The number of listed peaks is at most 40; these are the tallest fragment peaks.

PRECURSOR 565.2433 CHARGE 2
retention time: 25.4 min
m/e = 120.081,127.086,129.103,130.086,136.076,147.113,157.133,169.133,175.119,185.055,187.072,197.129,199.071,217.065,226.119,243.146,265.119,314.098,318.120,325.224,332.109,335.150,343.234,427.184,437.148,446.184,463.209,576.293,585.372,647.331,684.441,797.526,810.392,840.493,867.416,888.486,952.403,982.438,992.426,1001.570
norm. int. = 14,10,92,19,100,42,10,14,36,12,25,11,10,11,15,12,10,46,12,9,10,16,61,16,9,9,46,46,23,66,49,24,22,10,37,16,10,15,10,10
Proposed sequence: M(ox)N(deam)GYAIQC(cam)R
Confidence: high, 99%
PTMs: oxidation on M1, deamidation on N2 and carbamidomethylation on C8
Formula: C45H72N14O16S2
Intensity explained: 41%
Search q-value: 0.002
Stretches of unproven order: none
Marked peaks: imm. Y at 136.076 | y5 at 647.331 | y3 at 463.209 | y4 at 576.293 | y7 at 867.416 | y1 at 175.119 | y6 at 810.392 | y2 at 335.150 | y8 at 982.438 | y2-NH3 at 318.120 | b2-CH4SO at 199.071 | y3-NH3 at 446.184

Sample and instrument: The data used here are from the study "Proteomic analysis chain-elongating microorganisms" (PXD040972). Sample details: organism: Clostridium kluyveri-dominated enrichment culture; material: cell pellet; medium: mineral medium. The proteins underwent trypsin digestion. Fragmentation was carried out by HCD, with Q Exactive as the instrument.